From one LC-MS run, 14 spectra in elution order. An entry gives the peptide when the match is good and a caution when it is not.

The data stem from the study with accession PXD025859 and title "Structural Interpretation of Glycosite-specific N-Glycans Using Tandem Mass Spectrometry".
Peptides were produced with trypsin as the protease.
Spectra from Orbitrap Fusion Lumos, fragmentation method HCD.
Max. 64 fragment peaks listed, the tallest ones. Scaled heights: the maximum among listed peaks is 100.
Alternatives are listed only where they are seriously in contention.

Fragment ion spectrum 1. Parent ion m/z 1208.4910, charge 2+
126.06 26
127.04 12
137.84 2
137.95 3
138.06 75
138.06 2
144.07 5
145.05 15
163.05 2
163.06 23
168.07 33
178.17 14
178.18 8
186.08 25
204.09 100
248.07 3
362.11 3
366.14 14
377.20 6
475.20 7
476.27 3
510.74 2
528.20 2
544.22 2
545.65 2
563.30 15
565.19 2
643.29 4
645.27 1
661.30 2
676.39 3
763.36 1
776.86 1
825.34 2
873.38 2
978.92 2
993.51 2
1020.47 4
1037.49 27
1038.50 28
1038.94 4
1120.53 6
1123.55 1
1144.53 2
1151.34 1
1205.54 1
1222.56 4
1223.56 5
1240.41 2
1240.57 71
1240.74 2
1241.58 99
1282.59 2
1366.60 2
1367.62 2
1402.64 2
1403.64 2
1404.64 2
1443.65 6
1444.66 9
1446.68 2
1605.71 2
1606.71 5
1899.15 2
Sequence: SC[Carbamidomethyl]N[Glycan:HexNAc2Hex6]ISVTEK
Confidence: 90%
Alternative assignments: none
Organism: Mus musculus
Observed mass: 2414.967 Da
Fragment matches: 377.20 -> y3; 476.27 -> y4; 563.30 -> y5; 676.39 -> y6; 248.07 -> b2; 362.11 -> b3; 475.20 -> b4; 661.30 -> b6; 544.22 -> b5-H2O; 643.29 -> b6-H2O; 873.38 -> b8-H2O; 138.06 -> ox HexNAc fragment; 144.07 -> ox HexNAc fragment; 168.07 -> ox HexNAc-2H2O; 186.08 -> ox HexNAc-H2O; 204.09 -> ox HexNAc; 366.14 -> ox HexHexNAc; 528.20 -> ox Hex2HexNAc; 1037.49 -> Y0; 1240.57 -> Y1; 1443.65 -> Y2; 1605.71 -> Y3; 1038.50 -> Y0+i; 1241.58 -> Y1+i; 1444.66 -> Y2+i

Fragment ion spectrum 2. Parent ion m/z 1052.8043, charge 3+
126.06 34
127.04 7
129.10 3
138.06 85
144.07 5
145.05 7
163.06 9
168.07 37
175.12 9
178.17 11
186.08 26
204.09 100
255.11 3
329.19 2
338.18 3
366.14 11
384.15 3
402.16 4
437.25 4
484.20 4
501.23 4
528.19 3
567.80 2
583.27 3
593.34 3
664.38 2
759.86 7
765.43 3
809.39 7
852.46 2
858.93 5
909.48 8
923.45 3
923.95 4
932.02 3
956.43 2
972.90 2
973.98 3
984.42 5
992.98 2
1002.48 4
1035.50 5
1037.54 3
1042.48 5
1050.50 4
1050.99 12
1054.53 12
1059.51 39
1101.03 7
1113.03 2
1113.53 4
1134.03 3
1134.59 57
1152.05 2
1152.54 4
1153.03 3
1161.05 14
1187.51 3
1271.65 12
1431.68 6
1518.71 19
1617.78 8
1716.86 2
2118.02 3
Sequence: NGTEVVSC[Carbamidomethyl]HPQGSTAGVVYR, glycosylated (about 1038 Da of glycan, composition uncertain)
Confidence: 90%
Alternative assignments: none
Observed mass: 3155.391 Da
Fragment matches: 175.12 -> y1; 338.18 -> y2; 437.25 -> y3; 593.34 -> y5; 664.38 -> y6; 765.43 -> y7; 852.46 -> y8; 909.48 -> y9; 1037.54 -> y10; 1134.59 -> y11; 567.80 -> y11^2; 1271.65 -> y12; 1431.68 -> y13; 1518.71 -> y14; 759.86 -> y14^2; 1617.78 -> y15; 809.39 -> y15^2; 1716.86 -> y16; 858.93 -> y16^2; 923.45 -> y17^2; 973.98 -> y18^2; 1002.48 -> y19^2; 402.16 -> b4; 501.23 -> b5; 984.42 -> b9; 255.11 -> b3-H2O; 384.15 -> b4-H2O; 484.20 -> b5-NH3; 583.27 -> b6-NH3; 956.43 -> a9; 138.06 -> ox HexNAc fragment; 144.07 -> ox HexNAc fragment; 168.07 -> ox HexNAc-2H2O; 186.08 -> ox HexNAc-H2O; 204.09 -> ox HexNAc; 366.14 -> ox HexHexNAc; 528.19 -> ox Hex2HexNAc; 1059.51 -> Y0^2; 1161.05 -> Y1^2; 2118.02 -> Y0; 923.95 -> y17^2+i

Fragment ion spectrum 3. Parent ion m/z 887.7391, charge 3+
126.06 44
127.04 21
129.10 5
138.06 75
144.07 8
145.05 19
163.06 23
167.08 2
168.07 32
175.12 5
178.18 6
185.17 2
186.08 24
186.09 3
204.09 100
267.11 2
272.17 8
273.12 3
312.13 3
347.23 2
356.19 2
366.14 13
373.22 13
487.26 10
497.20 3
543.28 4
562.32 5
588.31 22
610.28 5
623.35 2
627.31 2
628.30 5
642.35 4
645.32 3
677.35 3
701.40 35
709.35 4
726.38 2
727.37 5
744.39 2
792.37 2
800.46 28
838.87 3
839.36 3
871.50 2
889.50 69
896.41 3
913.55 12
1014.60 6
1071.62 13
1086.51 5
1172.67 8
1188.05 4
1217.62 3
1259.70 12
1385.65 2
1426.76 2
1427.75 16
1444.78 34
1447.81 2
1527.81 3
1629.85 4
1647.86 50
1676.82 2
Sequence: AN[Glycan:HexNAc2Hex5]STGTLVITNPTR
Confidence: 90%
Alternative assignments: none
Organism: Mus musculus
Observed mass: 2660.195 Da
Fragment matches: 175.12 -> y1; 373.22 -> y3; 487.26 -> y4; 588.31 -> y5; 701.40 -> y6; 800.46 -> y7; 913.55 -> y8; 1014.60 -> y9; 1071.62 -> y10; 1172.67 -> y11; 1259.70 -> y12; 186.09 -> b2; 273.12 -> b3; 645.32 -> b7; 744.39 -> b8; 356.19 -> y3-NH3; 627.31 -> b7-H2O; 628.30 -> b7-NH3; 726.38 -> b8-H2O; 727.37 -> b8-NH3; 138.06 -> ox HexNAc fragment; 144.07 -> ox HexNAc fragment; 168.07 -> ox HexNAc-2H2O; 186.08 -> ox HexNAc-H2O; 204.09 -> ox HexNAc; 366.14 -> ox HexHexNAc; 1444.78 -> Y0; 1647.86 -> Y1

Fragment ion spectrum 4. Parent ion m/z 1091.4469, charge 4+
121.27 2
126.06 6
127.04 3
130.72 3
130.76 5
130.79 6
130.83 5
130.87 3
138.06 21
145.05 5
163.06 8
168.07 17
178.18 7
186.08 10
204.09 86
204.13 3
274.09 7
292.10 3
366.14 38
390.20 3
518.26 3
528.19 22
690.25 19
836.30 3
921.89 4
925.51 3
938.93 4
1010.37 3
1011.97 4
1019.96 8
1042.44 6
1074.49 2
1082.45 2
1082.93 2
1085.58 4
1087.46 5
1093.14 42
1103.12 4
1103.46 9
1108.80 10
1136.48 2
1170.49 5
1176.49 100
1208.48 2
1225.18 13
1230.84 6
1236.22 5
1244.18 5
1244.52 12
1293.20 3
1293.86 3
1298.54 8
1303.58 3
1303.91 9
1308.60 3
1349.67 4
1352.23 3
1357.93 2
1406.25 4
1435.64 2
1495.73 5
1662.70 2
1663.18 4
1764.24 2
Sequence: no reliable match
Observed mass: 4361.758 Da

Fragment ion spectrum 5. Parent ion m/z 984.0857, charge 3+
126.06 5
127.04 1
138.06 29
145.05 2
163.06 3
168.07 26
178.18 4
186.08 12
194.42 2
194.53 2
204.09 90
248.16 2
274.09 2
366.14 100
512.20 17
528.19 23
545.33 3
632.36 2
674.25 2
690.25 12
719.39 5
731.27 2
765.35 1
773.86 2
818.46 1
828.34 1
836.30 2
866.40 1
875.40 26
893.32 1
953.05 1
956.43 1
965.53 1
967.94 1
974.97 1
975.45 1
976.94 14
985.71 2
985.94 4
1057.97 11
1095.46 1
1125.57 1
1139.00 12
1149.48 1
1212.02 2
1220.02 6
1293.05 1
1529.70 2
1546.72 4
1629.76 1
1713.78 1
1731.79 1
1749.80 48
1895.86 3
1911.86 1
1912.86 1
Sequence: GN[Glycan:HexNAc3Hex4Fuc1]YSC[Carbamidomethyl]FVSSPSITK
Confidence: 90%
Alternative assignments: none
Observed mass: 2949.235 Da
Fragment matches: 248.16 -> y2; 545.33 -> y5; 632.36 -> y6; 719.39 -> y7; 818.46 -> y8; 965.53 -> y9; 1125.57 -> y10; 828.34 -> b7; 138.06 -> ox HexNAc fragment; 168.07 -> ox HexNAc-2H2O; 186.08 -> ox HexNAc-H2O; 204.09 -> ox HexNAc; 366.14 -> ox HexHexNAc; 512.20 -> ox HexHexNAcFuc; 528.19 -> ox Hex2HexNAc; 773.86 -> Y0^2; 875.40 -> Y1^2; 976.94 -> Y2^2; 1057.97 -> Y3^2; 1139.00 -> Y4^2; 1220.02 -> Y5^2; 1546.72 -> Y0; 1749.80 -> Y1; 1895.86 -> Y1+Fuc

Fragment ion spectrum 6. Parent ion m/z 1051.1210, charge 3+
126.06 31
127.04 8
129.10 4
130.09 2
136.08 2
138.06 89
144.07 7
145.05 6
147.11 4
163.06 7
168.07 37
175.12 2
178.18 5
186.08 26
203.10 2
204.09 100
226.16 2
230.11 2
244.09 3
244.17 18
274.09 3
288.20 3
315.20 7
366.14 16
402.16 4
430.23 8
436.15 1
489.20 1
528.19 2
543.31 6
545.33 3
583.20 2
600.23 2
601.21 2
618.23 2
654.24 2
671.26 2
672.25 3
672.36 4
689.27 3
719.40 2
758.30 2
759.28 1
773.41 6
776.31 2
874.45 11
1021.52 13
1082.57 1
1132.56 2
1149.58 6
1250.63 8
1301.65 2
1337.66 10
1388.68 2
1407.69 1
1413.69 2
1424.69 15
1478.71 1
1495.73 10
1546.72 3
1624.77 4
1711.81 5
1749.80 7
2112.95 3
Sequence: unknown
Observed mass: 3150.341 Da

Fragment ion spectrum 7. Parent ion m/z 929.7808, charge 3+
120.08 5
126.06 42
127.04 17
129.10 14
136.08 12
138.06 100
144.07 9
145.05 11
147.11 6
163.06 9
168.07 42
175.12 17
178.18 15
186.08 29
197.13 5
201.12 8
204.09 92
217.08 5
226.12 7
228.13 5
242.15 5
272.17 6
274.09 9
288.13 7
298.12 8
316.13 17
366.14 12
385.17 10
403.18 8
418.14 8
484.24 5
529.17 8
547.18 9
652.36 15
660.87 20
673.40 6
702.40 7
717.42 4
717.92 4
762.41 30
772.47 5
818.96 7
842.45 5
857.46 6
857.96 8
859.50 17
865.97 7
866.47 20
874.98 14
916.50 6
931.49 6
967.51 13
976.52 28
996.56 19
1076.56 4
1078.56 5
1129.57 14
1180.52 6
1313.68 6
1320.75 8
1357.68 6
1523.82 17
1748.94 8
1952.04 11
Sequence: EWLPLNHSVNSVVVR carrying about 1038 Da of N-glycan of unsettled composition
Confidence: 90%
Alternative assignments: none
Observed mass: 2786.321 Da
Fragment matches: 175.12 -> y1; 673.40 -> y6; 772.47 -> y7; 859.50 -> y8; 996.56 -> y9; 1320.75 -> y12; 660.87 -> y12^2; 717.42 -> y13^2; 316.13 -> b2; 1076.56 -> b9; 652.36 -> y12-NH3^2; 298.12 -> b2-H2O; 288.13 -> a2; 138.06 -> ox HexNAc fragment; 144.07 -> ox HexNAc fragment; 168.07 -> ox HexNAc-2H2O; 186.08 -> ox HexNAc-H2O; 204.09 -> ox HexNAc; 366.14 -> ox HexHexNAc; 874.98 -> Y0^2; 976.52 -> Y1^2; 1748.94 -> Y0; 1952.04 -> Y1; 228.13 -> internal LN; 717.92 -> y13^2+i

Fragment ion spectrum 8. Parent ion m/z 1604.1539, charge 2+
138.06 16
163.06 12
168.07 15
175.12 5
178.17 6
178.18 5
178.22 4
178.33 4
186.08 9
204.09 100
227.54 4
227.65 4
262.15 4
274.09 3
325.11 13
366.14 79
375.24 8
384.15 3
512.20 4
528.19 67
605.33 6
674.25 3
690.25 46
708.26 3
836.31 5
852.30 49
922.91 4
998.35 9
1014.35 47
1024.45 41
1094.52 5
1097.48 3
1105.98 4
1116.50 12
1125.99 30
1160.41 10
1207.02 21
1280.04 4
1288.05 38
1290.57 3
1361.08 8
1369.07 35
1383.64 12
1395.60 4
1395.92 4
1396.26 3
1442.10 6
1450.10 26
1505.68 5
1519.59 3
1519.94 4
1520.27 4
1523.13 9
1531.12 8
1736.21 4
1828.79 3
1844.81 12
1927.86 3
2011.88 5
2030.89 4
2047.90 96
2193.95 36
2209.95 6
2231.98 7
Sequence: DAMVGN[Glycan:HexNAc2Hex5Fuc1]YTC[Carbamidomethyl]EVTELSR
Confidence: 90%
Alternative assignments: none
Organism: Mus musculus
Observed mass: 3206.293 Da
Fragment matches: 175.12 -> y1; 262.15 -> y2; 375.24 -> y3; 605.33 -> y5; 1094.52 -> y9; 138.06 -> ox HexNAc fragment; 168.07 -> ox HexNAc-2H2O; 186.08 -> ox HexNAc-H2O; 204.09 -> ox HexNAc; 366.14 -> ox HexHexNAc; 512.20 -> ox HexHexNAcFuc; 528.19 -> ox Hex2HexNAc; 922.91 -> Y0^2; 1024.45 -> Y1^2; 1097.48 -> Y1+Fuc^2; 1125.99 -> Y2^2; 1207.02 -> Y3^2; 1288.05 -> Y4^2; 1369.07 -> Y5^2; 1844.81 -> Y0; 2047.90 -> Y1; 2193.95 -> Y1+Fuc

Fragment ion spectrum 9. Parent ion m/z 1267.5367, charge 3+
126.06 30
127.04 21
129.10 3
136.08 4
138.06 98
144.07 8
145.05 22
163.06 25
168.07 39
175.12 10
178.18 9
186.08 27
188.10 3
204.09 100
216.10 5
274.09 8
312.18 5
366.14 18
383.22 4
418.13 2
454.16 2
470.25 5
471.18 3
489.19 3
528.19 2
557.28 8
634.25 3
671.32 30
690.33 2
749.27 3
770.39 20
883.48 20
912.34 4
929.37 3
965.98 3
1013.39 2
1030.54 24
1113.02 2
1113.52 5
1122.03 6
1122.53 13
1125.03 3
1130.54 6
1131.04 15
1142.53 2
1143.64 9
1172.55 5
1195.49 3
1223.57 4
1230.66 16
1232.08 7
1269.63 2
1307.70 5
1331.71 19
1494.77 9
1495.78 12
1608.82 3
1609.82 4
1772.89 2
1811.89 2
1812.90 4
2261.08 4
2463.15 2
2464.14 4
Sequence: NTDGTYNYTSLFLVNSSAHR with an N-glycan of composition HexNAc2Hex7 (+1540.529 Da); the site is not settled
Confidence: 90%
Alternative assignments: none
Observed mass: 3799.588 Da
Fragment matches: 175.12 -> y1; 312.18 -> y2; 383.22 -> y3; 470.25 -> y4; 557.28 -> y5; 671.32 -> y6; 770.39 -> y7; 883.48 -> y8; 1030.54 -> y9; 1143.64 -> y10; 1230.66 -> y11; 1331.71 -> y12; 1494.77 -> y13; 1608.82 -> y14; 216.10 -> b2; 489.19 -> b5; 929.37 -> b8; 471.18 -> b5-H2O; 634.25 -> b6-H2O; 749.27 -> b7-NH3; 912.34 -> b8-NH3; 1013.39 -> b9-NH3; 188.10 -> a2; 138.06 -> ox HexNAc fragment; 144.07 -> ox HexNAc fragment; 168.07 -> ox HexNAc-2H2O; 186.08 -> ox HexNAc-H2O; 204.09 -> ox HexNAc; 366.14 -> ox HexHexNAc; 528.19 -> ox Hex2HexNAc; 1130.54 -> Y0^2; 1232.08 -> Y1^2; 2463.15 -> Y1; 136.08 -> immonium Y; 1131.04 -> Y0^2+i; 1495.78 -> y13+i; 1609.82 -> y14+i; 2464.14 -> Y1+i

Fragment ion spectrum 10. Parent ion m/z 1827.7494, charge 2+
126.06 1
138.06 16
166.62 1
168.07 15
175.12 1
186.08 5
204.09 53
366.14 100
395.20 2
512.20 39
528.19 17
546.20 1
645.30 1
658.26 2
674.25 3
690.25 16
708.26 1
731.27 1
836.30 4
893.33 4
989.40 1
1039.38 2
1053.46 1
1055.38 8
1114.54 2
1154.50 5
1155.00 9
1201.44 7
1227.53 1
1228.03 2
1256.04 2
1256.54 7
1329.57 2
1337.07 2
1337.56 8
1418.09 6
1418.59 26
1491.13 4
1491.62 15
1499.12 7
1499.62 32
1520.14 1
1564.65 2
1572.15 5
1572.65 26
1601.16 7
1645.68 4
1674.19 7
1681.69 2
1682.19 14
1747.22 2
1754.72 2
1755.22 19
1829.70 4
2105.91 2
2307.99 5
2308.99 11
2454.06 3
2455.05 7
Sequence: LDWLGNC[Carbamidomethyl]SGLNDDSYGYR, glycosylated (about 1550 Da of glycan, composition uncertain)
Confidence: 90%
Alternative assignments: none
Observed mass: 3653.484 Da
Fragment matches: 175.12 -> y1; 395.20 -> y3; 645.30 -> y5; 989.40 -> y8; 138.06 -> ox HexNAc fragment; 168.07 -> ox HexNAc-2H2O; 186.08 -> ox HexNAc-H2O; 204.09 -> ox HexNAc; 366.14 -> ox HexHexNAc; 512.20 -> ox HexHexNAcFuc; 528.19 -> ox Hex2HexNAc; 1154.50 -> Y1^2; 1227.53 -> Y1+Fuc^2; 1256.04 -> Y2^2; 1337.07 -> Y3^2; 1418.09 -> Y4^2; 1499.12 -> Y5^2; 2307.99 -> Y1; 2454.06 -> Y1+Fuc; 1155.00 -> Y1^2+i; 1228.03 -> Y1+Fuc^2+i; 1256.54 -> Y2^2+i; 2308.99 -> Y1+i; 2455.05 -> Y1+Fuc+i

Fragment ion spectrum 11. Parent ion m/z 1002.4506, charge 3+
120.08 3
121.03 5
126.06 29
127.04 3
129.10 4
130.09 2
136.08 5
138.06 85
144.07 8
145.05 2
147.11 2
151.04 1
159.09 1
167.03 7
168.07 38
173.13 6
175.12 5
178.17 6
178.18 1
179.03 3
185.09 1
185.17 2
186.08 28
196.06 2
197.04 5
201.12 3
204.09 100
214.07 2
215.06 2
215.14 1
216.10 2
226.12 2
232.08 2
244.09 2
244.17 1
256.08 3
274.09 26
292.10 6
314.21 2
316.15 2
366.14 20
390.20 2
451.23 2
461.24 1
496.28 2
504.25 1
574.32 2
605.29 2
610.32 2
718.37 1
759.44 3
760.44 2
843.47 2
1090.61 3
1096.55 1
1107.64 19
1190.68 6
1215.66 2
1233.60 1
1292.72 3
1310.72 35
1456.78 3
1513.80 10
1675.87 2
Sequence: VLTLAN[Glycan:HexNAc4Hex4Fuc1NeuAc1]FTTK
Confidence: 90%
Alternative assignments: none
Organism: Mus musculus
Observed mass: 3004.330 Da
Fragment matches: 147.11 -> y1; 496.28 -> y4; 610.32 -> y5; 314.21 -> b3; 759.44 -> b7; 129.10 -> y1-H2O; 130.09 -> y1-NH3; 843.47 -> b8-NH3; 185.17 -> a2; 138.06 -> ox HexNAc fragment; 144.07 -> ox HexNAc fragment; 168.07 -> ox HexNAc-2H2O; 186.08 -> ox HexNAc-H2O; 204.09 -> ox HexNAc; 274.09 -> ox NeuAc-H2O; 292.10 -> ox NeuAc; 366.14 -> ox HexHexNAc; 1107.64 -> Y0; 1310.72 -> Y1; 1456.78 -> Y1+Fuc; 1513.80 -> Y2; 1675.87 -> Y3; 215.14 -> internal LT; 120.08 -> immonium F

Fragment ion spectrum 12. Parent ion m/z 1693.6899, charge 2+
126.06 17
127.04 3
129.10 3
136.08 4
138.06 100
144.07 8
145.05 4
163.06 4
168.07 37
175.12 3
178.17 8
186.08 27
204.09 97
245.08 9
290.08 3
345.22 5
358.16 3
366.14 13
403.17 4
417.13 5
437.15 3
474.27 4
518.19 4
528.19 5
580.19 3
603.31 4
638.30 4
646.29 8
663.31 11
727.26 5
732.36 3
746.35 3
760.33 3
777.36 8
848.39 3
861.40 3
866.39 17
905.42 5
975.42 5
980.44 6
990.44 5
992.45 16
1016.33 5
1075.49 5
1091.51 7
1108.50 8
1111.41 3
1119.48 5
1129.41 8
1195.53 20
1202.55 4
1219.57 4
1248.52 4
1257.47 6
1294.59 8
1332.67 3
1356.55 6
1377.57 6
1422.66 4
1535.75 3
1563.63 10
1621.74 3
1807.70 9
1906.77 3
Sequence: not identified
Observed mass: 3385.365 Da

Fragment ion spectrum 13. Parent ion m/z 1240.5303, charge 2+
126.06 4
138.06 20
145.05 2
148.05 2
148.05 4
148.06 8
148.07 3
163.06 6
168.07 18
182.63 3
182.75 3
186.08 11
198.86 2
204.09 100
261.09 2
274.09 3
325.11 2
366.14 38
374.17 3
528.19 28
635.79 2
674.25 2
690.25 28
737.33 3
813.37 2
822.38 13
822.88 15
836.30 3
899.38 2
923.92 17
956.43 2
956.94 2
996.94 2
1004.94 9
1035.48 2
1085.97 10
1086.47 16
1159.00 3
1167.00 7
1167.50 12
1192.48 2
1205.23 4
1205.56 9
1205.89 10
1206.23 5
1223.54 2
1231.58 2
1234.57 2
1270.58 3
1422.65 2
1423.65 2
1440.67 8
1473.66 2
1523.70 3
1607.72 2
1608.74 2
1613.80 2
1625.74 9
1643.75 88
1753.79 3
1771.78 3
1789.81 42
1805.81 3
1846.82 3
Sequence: unassigned
Observed mass: 2479.046 Da

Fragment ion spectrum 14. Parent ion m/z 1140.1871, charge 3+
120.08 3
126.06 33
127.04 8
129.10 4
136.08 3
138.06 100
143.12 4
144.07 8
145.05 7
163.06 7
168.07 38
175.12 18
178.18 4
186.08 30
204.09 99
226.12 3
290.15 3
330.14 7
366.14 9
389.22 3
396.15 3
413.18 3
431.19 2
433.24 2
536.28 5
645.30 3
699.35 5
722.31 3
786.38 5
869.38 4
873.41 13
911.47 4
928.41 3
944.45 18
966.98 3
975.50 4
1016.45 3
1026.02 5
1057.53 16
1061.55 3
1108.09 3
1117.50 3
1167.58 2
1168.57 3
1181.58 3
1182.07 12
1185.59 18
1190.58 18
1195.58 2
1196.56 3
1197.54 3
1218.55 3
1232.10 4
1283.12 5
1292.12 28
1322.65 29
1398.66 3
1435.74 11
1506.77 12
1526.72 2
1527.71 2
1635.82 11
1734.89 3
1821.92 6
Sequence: SGNATQSVEALHQLASSYFVDR with an N-glycan of about 1038 Da, composition not settled
Confidence: 90%
Alternative assignments: none
Observed mass: 3417.539 Da
Fragment matches: 175.12 -> y1; 290.15 -> y2; 389.22 -> y3; 536.28 -> y4; 699.35 -> y5; 786.38 -> y6; 873.41 -> y7; 944.45 -> y8; 1057.53 -> y9; 1185.59 -> y10; 1322.65 -> y11; 1435.74 -> y12; 1506.77 -> y13; 1635.82 -> y14; 1734.89 -> y15; 1821.92 -> y16; 911.47 -> y16^2; 975.50 -> y17^2; 1026.02 -> y18^2; 1061.55 -> y19^2; 330.14 -> b4; 431.19 -> b5; 1195.58 -> b12; 1167.58 -> y10-H2O; 1168.57 -> y10-NH3; 966.98 -> y17-NH3^2; 413.18 -> b5-H2O; 928.41 -> b10-NH3; 138.06 -> ox HexNAc fragment; 144.07 -> ox HexNAc fragment; 168.07 -> ox HexNAc-2H2O; 186.08 -> ox HexNAc-H2O; 204.09 -> ox HexNAc; 366.14 -> ox HexHexNAc; 1190.58 -> Y0^2; 1292.12 -> Y1^2; 120.08 -> immonium F; 136.08 -> immonium Y